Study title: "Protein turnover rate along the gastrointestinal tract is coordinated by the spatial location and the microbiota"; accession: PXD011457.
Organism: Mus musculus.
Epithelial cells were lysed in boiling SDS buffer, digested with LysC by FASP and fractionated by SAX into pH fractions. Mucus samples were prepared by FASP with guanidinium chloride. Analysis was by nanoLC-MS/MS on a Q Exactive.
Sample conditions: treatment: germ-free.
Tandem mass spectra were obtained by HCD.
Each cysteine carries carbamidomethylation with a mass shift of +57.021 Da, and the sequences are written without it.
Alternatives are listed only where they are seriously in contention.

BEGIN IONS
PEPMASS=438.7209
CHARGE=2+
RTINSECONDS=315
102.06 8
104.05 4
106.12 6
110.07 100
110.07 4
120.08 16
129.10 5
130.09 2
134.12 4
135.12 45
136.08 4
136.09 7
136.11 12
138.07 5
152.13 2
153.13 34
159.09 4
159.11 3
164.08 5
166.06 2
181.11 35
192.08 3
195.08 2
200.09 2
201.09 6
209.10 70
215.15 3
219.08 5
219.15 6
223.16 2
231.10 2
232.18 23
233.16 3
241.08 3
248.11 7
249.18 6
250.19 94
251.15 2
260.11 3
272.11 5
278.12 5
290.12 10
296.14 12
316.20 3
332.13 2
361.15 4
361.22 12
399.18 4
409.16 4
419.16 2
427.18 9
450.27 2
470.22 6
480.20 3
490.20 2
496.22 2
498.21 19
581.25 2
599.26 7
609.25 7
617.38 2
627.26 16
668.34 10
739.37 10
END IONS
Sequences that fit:
- HASMAEPK[Label:13C(6)] [0.99]
Molecular formula: C30[13C]6H59N11O12S
Calculated mass: 875.4267 Da
Matched intensity: 83%
Backbone bonds with an ion: 7 of 7
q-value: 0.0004
Protein: Beta-2-microglobulin (B2m, P01887)
Organism: Mus musculus
Stretches of unproven order: none
Assignments:
102.06 Imm-E
104.05 Imm-M
110.07 Imm-H
135.12 y1-H2O
136.11 y1-NH3
153.13 y1
181.11 a2
201.09 AE internal
209.10 b2
219.08 SM internal
232.18 y2-H2O
233.16 y2-NH3
250.19 y2
272.11 ASM-H2O internal
278.12 b3-H2O
290.12 ASM internal
296.14 b3
332.13 MAE internal
361.15 ASMA internal
361.22 y3-H2O
399.18 a4
409.16 b4-H2O
419.16 SMAE internal
427.18 b4
450.27 y4
470.22 a5
480.20 b5-H2O
498.21 b5
599.26 a6
609.25 b6-H2O
627.26 b6
668.34 y6
739.37 y7